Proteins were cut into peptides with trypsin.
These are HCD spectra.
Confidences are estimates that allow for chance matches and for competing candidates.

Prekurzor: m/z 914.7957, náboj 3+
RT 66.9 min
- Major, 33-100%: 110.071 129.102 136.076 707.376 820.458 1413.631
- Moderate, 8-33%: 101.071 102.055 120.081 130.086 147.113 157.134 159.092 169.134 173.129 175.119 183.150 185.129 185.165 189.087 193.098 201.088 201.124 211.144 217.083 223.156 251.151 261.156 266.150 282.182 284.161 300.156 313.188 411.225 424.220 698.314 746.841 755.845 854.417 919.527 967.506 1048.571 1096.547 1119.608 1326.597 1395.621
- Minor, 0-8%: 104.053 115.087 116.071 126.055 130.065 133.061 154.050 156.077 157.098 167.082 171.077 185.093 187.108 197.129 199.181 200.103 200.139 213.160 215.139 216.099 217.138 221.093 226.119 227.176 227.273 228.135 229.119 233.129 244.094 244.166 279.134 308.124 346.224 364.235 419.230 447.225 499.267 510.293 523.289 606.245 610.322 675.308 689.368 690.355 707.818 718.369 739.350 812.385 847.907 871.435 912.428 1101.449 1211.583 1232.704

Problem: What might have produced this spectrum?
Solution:
- LAQFEQHIEDDSPLAEVLPSVYNK (0.99)

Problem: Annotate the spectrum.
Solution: Q immonium 101.071, E immonium 102.055, H immonium 110.071, F immonium 120.081, y1-H2O 129.102, y1-NH3 130.086, Y immonium 136.076, y1 147.113, int. SP-CO 157.098, a2 157.134, int. SP-H2O 167.082, int. PL-CO 183.150, int. SP 185.093, b2 185.129, int. VL-CO 185.165, int. SV 187.108, int. AQ 200.103, int. AE 201.088, int. EV-CO 201.124, int. PL 211.144, int. VL 213.160, int. HI-CO 223.156, int. EV 229.119, int. HI 251.151, y2 261.156, int. PSV-H2O 266.150, int. PLA 282.182, int. PSV 284.161, int. AEV 300.156, b3 313.188, int. PLAE 411.225, y3 424.220, int. PSVY 447.225, int. PLAEV 510.293, y4 523.289, y5 610.322, y6-H2O 689.368, b12-H2O(2+) 698.314, y6 707.376, b13-H2O(2+) 746.841, b13(2+) 755.845, b14(2+) 812.385, y7 820.458, b15(2+) 847.907, b7 854.417, b16(2+) 912.428, y8 919.527, b8 967.506, y9 1048.571, b9 1096.547, y10 1119.608, b10 1211.583, b11 1326.597, b12-H2O 1395.621, b12 1413.631